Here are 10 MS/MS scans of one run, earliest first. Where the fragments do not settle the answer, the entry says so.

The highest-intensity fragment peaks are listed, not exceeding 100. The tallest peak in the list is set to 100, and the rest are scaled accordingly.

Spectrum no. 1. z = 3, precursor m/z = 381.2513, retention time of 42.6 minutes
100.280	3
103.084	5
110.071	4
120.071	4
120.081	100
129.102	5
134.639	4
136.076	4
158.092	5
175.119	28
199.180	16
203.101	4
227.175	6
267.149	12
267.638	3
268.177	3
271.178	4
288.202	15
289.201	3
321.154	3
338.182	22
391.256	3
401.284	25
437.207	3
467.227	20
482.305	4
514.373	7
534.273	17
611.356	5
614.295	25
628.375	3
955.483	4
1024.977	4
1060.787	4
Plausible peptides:
1. KRLTELLLR (90%)
Bonds covered: 4 of 8
Neutral mass: 1140.732 Da
Order not fixed by the main ion series: K1-E5
Peak labels: y1 = 175.119 | y3 = 401.284 | y2 = 288.202 | y4 = 514.373 | y1-NH3 = 158.092 | b5-NH3 = 611.356 | y2-NH3 = 271.178 | b4-NH3 = 482.305 | b5 = 628.375 | b2-NH3 = 268.177

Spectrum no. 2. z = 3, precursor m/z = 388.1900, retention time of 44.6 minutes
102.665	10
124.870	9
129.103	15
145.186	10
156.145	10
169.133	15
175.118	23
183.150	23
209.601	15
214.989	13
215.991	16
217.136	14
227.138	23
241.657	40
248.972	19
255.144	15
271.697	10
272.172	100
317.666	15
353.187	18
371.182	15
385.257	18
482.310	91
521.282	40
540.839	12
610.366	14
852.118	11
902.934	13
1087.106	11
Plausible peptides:
1. ESSAM[Oxidation]ASPLPR with an M+1 precursor (80%)
Neutral mass: 1161.548 Da (M+1 peak)
Peak labels: y2 = 272.172 | y4 = 482.310 | y4++ = 241.657 | y1 = 175.118 | y3 = 385.257 | y2-NH3 = 255.144

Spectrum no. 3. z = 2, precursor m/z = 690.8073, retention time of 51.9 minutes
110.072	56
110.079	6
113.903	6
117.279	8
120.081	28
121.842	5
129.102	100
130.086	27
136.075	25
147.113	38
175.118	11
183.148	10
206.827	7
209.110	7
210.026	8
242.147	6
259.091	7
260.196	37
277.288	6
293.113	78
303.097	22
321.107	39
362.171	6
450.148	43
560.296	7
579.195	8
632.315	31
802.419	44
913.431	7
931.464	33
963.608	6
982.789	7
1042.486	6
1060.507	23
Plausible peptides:
1. [Acetyl]-DYEEIGPSIC[Carbamidomethyl]R (75%)
Neutral mass: 1379.600 Da
Peak labels: a2 = 293.113 | y7 = 802.419 | b3 = 450.148 | b2 = 321.107 | y8 = 931.464 | y5 = 632.315 | immonium Y = 136.075 | y9 = 1060.507 | b2-H2O = 303.097 | y1 = 175.118 | b4 = 579.195 | internal EE = 259.091 | y9-H2O = 1042.486

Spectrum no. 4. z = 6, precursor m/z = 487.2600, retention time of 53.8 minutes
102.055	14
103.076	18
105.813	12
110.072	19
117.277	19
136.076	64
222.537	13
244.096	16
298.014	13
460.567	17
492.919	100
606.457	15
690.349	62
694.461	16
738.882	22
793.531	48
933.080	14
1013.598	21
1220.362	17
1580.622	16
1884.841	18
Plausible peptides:
1. IIRPLTVYGLEDAPGGHGEVRFEHVR with an M+1 precursor (60%)
Neutral mass: 2917.516 Da (M+1 peak)
Peak labels: y13+++ = 492.919 | immonium Y = 136.076 | y12++ = 690.349 | b7 = 793.531 | y13++ = 738.882 | b9 = 1013.598 | immonium H = 110.072 | y12+++ = 460.567 | b6 = 694.461 | immonium E = 102.055

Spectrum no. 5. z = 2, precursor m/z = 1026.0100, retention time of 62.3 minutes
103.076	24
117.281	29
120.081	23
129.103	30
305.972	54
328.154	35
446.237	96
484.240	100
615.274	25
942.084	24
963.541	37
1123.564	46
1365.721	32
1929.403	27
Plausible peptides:
1. [Acetyl]-LGDVGMAELC[Carbamidomethyl]PGLLHPSSR (40%)
Neutral mass: 2050.005 Da
Peak labels: b5 = 484.240 | y4 = 446.237 | y10 = 1123.564 | y9 = 963.541 | b3 = 328.154 | y12 = 1365.721 | b6 = 615.274

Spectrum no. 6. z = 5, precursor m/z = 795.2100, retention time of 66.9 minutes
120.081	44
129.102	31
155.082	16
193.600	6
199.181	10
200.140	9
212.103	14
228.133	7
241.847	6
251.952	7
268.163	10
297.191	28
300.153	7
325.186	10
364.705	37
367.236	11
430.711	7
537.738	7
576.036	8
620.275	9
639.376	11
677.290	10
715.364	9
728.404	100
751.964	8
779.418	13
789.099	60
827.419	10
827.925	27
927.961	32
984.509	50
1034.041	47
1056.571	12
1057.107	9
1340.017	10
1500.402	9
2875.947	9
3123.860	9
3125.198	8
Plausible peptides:
1. DPNPMHIDATFNIIGPGIVLSNPDRPC[Carbamidomethyl]HQIDLFKK with an M+2 precursor (50%)
2. DPNPMHIDATFN[Deamidated]IIGPGIVLSNPDRPC[Carbamidomethyl]HQIDLFKK with an M+1 precursor (5%)
A deamidated peptide is hard to tell from a heavier isotope of the unmodified one.
Neutral mass: 3971.014 Da (M+2 peak)
Peak labels for the first candidate: y16++ = 984.509 | y17++ = 1034.041 | immonium F = 120.081 | y15++ = 927.961 | y1-H2O = 129.102 | y13++ 13C = 827.925 | internal GPG = 212.103 | internal IGPG = 325.186 | b12++ = 677.290 | y13++ = 827.419 | internal IGP = 268.163 | b11++ = 620.275 | b10-H2O++ = 537.738 | internal IDA = 300.153

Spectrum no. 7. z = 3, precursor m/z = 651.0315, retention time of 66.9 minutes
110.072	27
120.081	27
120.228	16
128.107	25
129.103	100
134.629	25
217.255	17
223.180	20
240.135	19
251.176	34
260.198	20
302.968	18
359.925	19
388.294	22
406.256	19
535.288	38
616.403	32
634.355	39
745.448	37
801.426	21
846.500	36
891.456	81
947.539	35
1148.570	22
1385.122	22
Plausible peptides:
1. [Acetyl]-LLHEVQELTTEVEKIK (85%)
Bonds covered: 9 of 15
Species: Homo sapiens
Neutral mass: 1950.073 Da
Order not fixed by the main ion series: L1-E4, Q6-E7, V12-E13, I15-K16
Peak labels: y1-H2O = 129.103 | b7 = 891.456 | b5 = 634.355 | b4 = 535.288 | y6 = 745.448 | y7 = 846.500 | y8 = 947.539 | b2-H2O = 251.176 | y5 = 616.403 | immonium H = 110.072 | a1 = 128.107 | y3 = 388.294 | y2 = 260.198

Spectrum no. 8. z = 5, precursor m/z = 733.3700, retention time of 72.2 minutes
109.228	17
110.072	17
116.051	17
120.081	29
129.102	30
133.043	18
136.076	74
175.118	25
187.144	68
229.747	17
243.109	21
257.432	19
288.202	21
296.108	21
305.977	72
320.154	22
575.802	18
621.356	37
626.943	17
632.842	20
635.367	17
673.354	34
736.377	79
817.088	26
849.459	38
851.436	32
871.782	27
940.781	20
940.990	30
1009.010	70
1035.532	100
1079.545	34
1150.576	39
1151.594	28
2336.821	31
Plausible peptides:
1. TLKN[Deamidated]GTTTAC[Carbamidomethyl]YFATIHTDSSLLLADITDKFGQR with an M+2 precursor (80%)
2. TLKNGTTTAC[Carbamidomethyl]YFATIHTDSSLLLADITDKFGQR with an M+3 precursor (10%)
A deamidated peptide is hard to tell from a heavier isotope of the unmodified one.
Species: Homo sapiens
Neutral mass: 3661.814 Da (M+2 peak)
Peak labels for the first candidate: immonium Y = 136.076 | y18++ = 1009.010 | a2 = 187.144 | y10 = 1150.576 | y9 = 1079.545 | y7 = 851.436 | immonium F = 120.081 | y21++ = 1151.594 | y22+++ = 817.088 | y1 = 175.118 | immonium C(cam) = 133.043 | y10++ = 575.802 | immonium H = 110.072 | y5 = 635.367

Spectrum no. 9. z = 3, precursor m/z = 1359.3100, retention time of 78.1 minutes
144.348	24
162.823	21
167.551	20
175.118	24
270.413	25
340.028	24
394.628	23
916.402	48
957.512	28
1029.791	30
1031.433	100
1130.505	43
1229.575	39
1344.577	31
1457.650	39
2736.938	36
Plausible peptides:
1. GEYEAALTIYDTHILPSLQANDAMLDVVDSC[Carbamidomethyl]SMLYR with an M+1 precursor (45%)
2. GEYEAALTIYDTHILPSLQAN[Deamidated]DAMLDVVDSC[Carbamidomethyl]SMLYR (10%)
A deamidated peptide is hard to tell from a heavier isotope of the unmodified one.
Neutral mass: 4074.908 Da (M+1 peak)
Peak labels for the first candidate: y8 = 1031.433 | y7 = 916.402 | y9 = 1130.505 | y10 = 1229.575 | y12 = 1457.650 | y11 = 1344.577 | y1 = 175.118

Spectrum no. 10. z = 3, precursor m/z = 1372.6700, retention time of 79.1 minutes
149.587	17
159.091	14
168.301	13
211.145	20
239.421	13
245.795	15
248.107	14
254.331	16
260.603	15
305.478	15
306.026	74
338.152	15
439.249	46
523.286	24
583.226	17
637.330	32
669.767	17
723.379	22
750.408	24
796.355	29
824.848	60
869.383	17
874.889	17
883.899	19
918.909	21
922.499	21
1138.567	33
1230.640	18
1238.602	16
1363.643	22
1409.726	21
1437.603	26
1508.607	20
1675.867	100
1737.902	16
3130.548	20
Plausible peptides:
1. DSGWHPQSEADQVATGVAIGMGMIPLEVVSETALNFQTK with an M+2 precursor (90%)
Bonds covered: 10 of 38
Species: Homo sapiens
Neutral mass: 4114.988 Da (M+2 peak)
Order not fixed by the main ion series: D1-H5, P6-Q12, A14-A18, I19-I24, P25-V29, S30-E31, T32-A33, F36-K39
Peak labels: y15 = 1675.867 | b16-H2O++ = 824.848 | y10 = 1138.567 | y5 = 637.330 | b13 = 1437.603 | y4 = 523.286 | y6 = 750.408 | b18++ = 918.909 | y8 = 922.499 | internal IP = 211.145 | b12++ = 669.767 | b17-NH3++ = 874.889 | b5 = 583.226 | immonium W = 159.091

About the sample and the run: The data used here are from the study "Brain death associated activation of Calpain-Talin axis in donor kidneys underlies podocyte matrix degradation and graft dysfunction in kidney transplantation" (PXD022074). Derived from Homo sapiens. Recorded for this sample: run type: fraction series; material: kidney cortex biopsy, pooled; fraction: gel slice 14. Cleavage enzyme: trypsin. Instrument = Q Exactive HF.